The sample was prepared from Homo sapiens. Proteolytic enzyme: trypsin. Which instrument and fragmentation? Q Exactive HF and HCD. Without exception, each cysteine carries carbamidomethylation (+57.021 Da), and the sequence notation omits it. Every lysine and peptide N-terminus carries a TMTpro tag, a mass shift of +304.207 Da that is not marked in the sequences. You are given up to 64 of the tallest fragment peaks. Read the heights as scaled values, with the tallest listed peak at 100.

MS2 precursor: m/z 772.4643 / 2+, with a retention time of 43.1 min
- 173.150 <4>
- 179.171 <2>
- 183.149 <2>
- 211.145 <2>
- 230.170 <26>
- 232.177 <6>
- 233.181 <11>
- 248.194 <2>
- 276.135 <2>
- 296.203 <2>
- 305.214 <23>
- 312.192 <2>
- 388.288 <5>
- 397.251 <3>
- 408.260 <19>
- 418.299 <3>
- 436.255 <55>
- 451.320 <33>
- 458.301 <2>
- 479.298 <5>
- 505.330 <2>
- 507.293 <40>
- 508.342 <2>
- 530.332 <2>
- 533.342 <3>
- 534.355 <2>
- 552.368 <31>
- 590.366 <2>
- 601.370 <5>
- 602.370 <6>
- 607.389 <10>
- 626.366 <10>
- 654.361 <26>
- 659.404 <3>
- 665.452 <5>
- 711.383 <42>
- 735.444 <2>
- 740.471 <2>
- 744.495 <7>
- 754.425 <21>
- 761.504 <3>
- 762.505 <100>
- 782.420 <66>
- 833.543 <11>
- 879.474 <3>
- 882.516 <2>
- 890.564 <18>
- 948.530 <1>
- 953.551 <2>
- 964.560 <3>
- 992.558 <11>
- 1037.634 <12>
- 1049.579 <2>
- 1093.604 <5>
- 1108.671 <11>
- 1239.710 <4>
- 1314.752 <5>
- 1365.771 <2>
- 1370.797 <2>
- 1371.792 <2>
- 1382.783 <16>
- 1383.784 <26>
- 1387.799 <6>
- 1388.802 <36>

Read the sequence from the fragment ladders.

The neutral mass is 1542.914 Da for the 2+ precursor at m/z 772.4643.

y-ion series, C-terminus onward, starting at 19.018 (water plus a proton):
y1 451.320: +432.302 = K(+304.21)
y2 552.368: +101.048 = T
y3 665.452: +113.084 = L/I
y4 762.505: +97.053 = P
y5 833.543: +71.038 = A
y6 890.564: +57.021 = G
y7 1037.634: +147.070 = F
y8 1108.671: +71.037 = A
Interval from the last y ion to the full peptide (MH+): 435.25 = M with the terminal +304.21

b ladder, read from the N-terminal end, beginning with a proton (1.007):
b1 436.255: +435.248 = M with the terminal +304.21
b2 507.293: +71.038 = A
b3 654.361: +147.068 = F
b4 711.383: +57.022 = G
b5 782.420: +71.037 = A
b6 879.474: +97.054 = P
b7 992.558: +113.084 = L/I
b8 1093.604: +101.046 = T
Last b -> MH+ - H2O (whole peptide): 432.31 = K(+304.21)

So the match is MAFGAPLTK, and its mass works out to 1542.909 Da. The masses do not tell L from I, so that choice is not read from the ladders.

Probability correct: 0.99
Interpreted peaks:
- 183.149: PL-CO internal
- 211.145: PL internal
- 276.135: AFG internal
- 305.214: tag ion
- 312.192: PLT internal
- 408.260: a1
- 436.255: b1
- 451.320: y1
- 479.298: a2
- 507.293: b2
- 534.355: y2-H2O
- 552.368: y2
- 626.366: a3
- 654.361: b3
- 665.452: y3
- 711.383: b4
- 744.495: y4-H2O
- 754.425: a5
- 762.505: y4
- 782.420: b5
- 833.543: y5
- 879.474: b6
- 890.564: y6
- 964.560: a7
- 992.558: b7
- 1037.634: y7
- 1093.604: b8
- 1108.671: y8